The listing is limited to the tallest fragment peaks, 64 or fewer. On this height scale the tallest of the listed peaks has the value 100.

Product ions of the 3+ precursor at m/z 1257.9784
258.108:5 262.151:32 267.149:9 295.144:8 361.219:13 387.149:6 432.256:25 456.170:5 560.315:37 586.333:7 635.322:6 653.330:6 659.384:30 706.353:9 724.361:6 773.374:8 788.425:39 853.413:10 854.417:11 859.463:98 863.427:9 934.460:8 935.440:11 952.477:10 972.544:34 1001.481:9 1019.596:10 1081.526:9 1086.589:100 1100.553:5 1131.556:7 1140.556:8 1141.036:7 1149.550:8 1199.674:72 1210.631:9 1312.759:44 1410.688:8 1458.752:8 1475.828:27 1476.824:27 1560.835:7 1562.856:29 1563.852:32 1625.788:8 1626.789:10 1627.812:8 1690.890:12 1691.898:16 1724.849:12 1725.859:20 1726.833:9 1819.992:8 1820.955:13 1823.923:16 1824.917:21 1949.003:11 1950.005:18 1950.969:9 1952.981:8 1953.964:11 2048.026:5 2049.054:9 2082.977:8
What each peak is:
262.151 → y2
361.219 → y3
432.256 → y4
560.315 → y5
659.384 → y6
788.425 → y7
859.463 → y8
972.544 → y9
1086.589 → y10
1199.674 → y11
1312.759 → y12
1475.828 → y13
1562.856 → y14
1949.003 → y17
295.144 → b2
653.330 → b6
724.361 → b7
853.413 → b8
952.477 → b9
1081.526 → b10
1410.688 → b13
1625.788 → b15
1724.849 → b16
1823.923 → b17
635.322 → b6-H2O
706.353 → b7-H2O
934.460 → b9-H2O
854.417 → b16-NH3 2+
267.149 → a2
258.108 → int EQ
387.149 → int EEQ
1476.824 → y13 M+1
1563.852 → y14 M+1
1626.789 → b15 M+1
1725.859 → b16 M+1
1824.917 → b17 M+1
1950.005 → y17 M+1
Top candidate: FFTGSLAEVEKSNSQVVEEQSYLLNIAEVQAVSR, firm
Modifications: none | Formula: C166H263N43O57 | Theoretical neutral mass: 3770.9003 Da | Precursor error: +3.5 ppm | Matched intensity: 79% | Taxon: Mus musculus | Neutral mass: 3770.913 Da

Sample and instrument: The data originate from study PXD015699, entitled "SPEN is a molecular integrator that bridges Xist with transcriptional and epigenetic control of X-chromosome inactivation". Sample source (organism): Mus musculus. Sample conditions: material: nuclear extract; extract: GFP-trap immunoprecipitate. Proteins were digested with trypsin. Instrument: Q Exactive HF-X (fragmentation by HCD).